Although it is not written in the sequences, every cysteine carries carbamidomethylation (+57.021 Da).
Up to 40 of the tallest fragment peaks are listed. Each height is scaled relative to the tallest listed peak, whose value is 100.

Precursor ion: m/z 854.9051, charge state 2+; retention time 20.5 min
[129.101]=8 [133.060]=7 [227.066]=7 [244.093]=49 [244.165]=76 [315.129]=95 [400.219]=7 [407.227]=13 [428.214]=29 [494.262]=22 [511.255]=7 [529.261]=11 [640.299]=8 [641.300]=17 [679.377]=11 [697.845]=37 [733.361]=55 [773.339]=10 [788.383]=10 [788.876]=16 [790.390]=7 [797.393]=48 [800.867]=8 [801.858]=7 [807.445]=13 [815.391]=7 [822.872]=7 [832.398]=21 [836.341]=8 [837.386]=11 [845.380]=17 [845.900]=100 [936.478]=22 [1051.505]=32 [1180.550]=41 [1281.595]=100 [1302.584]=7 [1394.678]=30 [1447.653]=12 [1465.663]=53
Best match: DQALTEDEQGKSYPK, probability 99%
Modifications: none
Molecular formula: C72H113N19O29
Mass error: +0.3 ppm
Intensity explained: 84%
Observed mass: 1707.796 Da
Residues whose order the peaks leave open: G10-K11, P14-K15
Peak labels:
* 244.165 = y2
* 407.227 = y3
* 494.262 = y4
* 679.377 = y6
* 807.445 = y7
* 936.478 = y8
* 1051.505 = y9
* 1180.550 = y10
* 1281.595 = y11
* 641.300 = y11++
* 1394.678 = y12
* 697.845 = y12++
* 733.361 = y13++
* 797.393 = y14++
* 244.093 = b2
* 315.129 = b3
* 428.214 = b4
* 529.261 = b5
* 773.339 = b7
* 1302.584 = b12
* 129.101 = y1-H2O
* 788.383 = y14-H2O++
* 788.876 = y14-NH3++
* 227.066 = b2-NH3
* 511.255 = b5-H2O
* 640.299 = b6-H2O
* 400.219 = a4
* 845.900 = precursor-H2O++

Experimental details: Conditions of this sample: run type: standard. Peptides were fragmented with HCD. Material: synthetic peptides.